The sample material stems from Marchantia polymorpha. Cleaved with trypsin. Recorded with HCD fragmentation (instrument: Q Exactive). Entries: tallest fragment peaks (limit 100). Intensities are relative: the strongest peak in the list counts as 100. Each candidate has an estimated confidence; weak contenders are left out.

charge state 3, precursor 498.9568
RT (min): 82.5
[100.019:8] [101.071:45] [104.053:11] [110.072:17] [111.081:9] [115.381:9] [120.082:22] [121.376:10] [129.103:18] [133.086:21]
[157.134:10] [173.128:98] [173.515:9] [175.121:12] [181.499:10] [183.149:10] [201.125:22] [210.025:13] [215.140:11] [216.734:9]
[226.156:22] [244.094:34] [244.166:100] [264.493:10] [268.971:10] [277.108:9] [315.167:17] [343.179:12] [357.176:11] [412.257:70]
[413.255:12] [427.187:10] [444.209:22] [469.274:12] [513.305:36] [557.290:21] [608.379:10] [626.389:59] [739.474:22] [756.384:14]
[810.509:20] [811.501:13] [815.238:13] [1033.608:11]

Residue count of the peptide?
Its length is 14 residues.

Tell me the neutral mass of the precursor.
By the relation M = (m/z − 1.00728) × 3, M is 1493.849 Da.

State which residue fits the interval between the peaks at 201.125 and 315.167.
That is a gap of 114.042, so it matches asparagine (N) (residue mass 114.043).

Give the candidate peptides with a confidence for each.
TVNELQALLTPAPK
Assignment confidence: 99%

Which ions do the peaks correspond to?
y2+ at 244.166 | y4+ at 412.257 | y5+ at 513.305 | y6+ at 626.389 | y7+ at 739.474 | y8+ at 810.509 | b2+ at 201.125 | b3+ at 315.167 | b4+ at 444.209 | b5+ at 557.290 | b7+ at 756.384 | y1-H2O+ at 129.103 | y2-H2O+ at 226.156 | y6-H2O+ at 608.379 | b4-NH3+ at 427.187 | a2+ at 173.128 | int LT at 215.140 | int NE at 244.094 | int NEL at 357.176 | immonium Q at 101.071

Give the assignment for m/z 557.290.
The annotation at m/z 557.290 is b5+, which stands for the first 5 residues (TVNEL), charge 1+.

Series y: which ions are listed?
y2, y4, y5, y6, y7 and y8.

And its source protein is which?
Peroxisomal membrane protein 11C (AXG93_411s1280, A0A176VH76), residues 66 to 79.